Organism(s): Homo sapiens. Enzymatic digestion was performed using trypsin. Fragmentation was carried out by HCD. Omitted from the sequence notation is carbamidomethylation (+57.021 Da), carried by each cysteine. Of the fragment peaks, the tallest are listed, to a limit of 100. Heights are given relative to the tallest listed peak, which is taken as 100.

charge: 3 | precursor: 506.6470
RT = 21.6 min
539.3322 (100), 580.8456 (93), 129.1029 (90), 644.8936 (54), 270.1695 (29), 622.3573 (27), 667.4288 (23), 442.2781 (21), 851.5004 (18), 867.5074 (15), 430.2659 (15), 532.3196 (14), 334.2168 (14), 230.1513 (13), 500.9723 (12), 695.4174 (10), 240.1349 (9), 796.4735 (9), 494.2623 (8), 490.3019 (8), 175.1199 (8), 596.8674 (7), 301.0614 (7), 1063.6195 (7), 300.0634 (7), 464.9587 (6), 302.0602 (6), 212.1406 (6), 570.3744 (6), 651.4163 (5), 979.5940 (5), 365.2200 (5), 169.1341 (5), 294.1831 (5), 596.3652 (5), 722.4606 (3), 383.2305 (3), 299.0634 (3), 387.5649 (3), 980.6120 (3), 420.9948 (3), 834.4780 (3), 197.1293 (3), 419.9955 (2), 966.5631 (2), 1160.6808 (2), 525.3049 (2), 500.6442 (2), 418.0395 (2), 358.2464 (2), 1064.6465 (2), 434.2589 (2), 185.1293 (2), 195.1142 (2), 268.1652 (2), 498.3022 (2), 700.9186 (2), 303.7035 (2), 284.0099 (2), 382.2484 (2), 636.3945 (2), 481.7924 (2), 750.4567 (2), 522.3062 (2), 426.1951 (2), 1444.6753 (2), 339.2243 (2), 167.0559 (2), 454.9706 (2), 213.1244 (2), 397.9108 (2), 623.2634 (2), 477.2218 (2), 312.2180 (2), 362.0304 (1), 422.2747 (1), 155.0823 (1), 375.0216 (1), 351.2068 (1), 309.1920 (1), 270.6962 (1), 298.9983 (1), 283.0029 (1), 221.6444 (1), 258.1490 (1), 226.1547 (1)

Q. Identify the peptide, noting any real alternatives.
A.
1) KTKPPVAEKPPVAR (confidence 99%)

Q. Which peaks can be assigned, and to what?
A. 169.1341 (internal PV-CO), 175.1199 (y1), 195.1142 (internal PP), 197.1293 (internal PV), 212.1406 (b2-H2O), 213.1244 (b2-NH3), 221.6444 (y4^2+), 226.1547 (internal KP), 230.1513 (b2), 268.1652 (b5-NH3^2+), 270.1695 (y5^2+), 294.1831 (internal PPV), 334.2168 (y6^2+), 358.2464 (b3), 365.2200 (internal PPVA), 387.5649 (y11^3+), 422.2747 (internal KPPV), 430.2659 (y12^3+), 434.2589 (y8^2+), 442.2781 (y4), 481.7924 (b9-NH3^2+), 490.3019 (b9^2+), 494.2623 (internal PPVAE), 500.6442 (precursor-H2O^3+), 500.9723 (precursor-NH3^3+), 522.3062 (y5-NH3), 525.3049 (internal PVAEK), 532.3196 (y10^2+), 539.3322 (y5), 580.8456 (y11^2+), 622.3573 (internal PPVAEK), 644.8936 (y12^2+), 651.4163 (b6), 667.4288 (y6), 695.4174 (y13^2+), 722.4606 (b7), 796.4735 (y7), 834.4780 (b8-NH3), 851.5004 (b8), 867.5074 (y8), 979.5940 (b9), 1063.6195 (y10), 1160.6808 (y11)